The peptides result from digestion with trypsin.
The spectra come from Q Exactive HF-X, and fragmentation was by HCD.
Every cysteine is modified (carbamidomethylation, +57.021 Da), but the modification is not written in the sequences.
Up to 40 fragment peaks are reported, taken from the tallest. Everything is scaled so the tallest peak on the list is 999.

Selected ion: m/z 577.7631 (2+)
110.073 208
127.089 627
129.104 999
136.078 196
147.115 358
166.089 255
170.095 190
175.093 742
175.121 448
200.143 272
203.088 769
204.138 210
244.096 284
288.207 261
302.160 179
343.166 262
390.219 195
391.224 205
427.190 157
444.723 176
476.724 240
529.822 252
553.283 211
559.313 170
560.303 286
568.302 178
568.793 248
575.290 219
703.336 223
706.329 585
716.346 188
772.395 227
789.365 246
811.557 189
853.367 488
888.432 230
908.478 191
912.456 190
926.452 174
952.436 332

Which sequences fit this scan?
AMVM[+15.9949]MNEQGK
Conf.: high

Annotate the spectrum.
{"147.12": "y1", "204.14": "y2", "575.29": "y5", "706.33": "y6", "853.37": "y7", "427.19": "y7^2", "952.44": "y8", "476.72": "y8^2", "203.09": "b2", "302.16": "b3", "129.10": "y1-H2O", "789.37": "y7-CH4SO", "888.43": "y8-CH4SO", "444.72": "y8-CH4SO^2", "175.09": "a2"}